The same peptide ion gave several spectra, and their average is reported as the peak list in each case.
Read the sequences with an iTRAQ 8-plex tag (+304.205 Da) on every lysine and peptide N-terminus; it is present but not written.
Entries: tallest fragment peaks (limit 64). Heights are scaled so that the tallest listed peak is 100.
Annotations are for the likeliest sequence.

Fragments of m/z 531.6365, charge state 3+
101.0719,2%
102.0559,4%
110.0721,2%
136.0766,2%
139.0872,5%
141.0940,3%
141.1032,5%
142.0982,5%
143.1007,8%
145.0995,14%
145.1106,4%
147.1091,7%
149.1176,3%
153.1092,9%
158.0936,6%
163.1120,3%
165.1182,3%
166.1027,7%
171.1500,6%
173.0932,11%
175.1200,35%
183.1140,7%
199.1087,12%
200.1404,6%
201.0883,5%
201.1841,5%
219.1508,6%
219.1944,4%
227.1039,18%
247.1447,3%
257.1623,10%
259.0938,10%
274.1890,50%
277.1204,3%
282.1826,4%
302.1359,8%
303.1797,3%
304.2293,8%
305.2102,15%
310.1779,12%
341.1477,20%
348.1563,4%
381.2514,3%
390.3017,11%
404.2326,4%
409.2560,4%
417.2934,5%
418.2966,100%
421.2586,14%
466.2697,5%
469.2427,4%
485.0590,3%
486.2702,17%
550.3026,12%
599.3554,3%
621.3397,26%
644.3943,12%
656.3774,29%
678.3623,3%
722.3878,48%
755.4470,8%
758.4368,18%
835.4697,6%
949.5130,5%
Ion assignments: 175.1200 y1, 274.1890 y2, 421.2586 y3, 550.3026 y4, 621.3397 y5, 722.3878 y6, 835.4697 y7, 949.5130 y8, 418.2966 b1, 644.3943 b3, 758.4368 b4, 158.0936 y1-NH3, 257.1623 y2-NH3, 404.2326 y3-NH3, 390.3017 a1, 145.0995 int(TA-CO), 173.0932 int(TA), 199.1087 int(PE-CO), 201.0883 int(AE), 219.1508 int(FV-CO), 227.1039 int(PE), 247.1447 int(FV), 277.1204 int(EF), 302.1359 int(TAE), 341.1477 int(PEN), 348.1563 int(AEF), 102.0559 imm E, 305.2102 whole tag
Sequences that fit:
* LPENITAEFVR, 99%
Modified residues: only the fixed ones
Monoisotopic mass: 1591.8877 Da
Intensity explained: 69%
Cleavages seen: 9 of 10
Residues the ladder does not order: P2-E3

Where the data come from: Biological source: Escherichia coli. Fragmentation by HCD.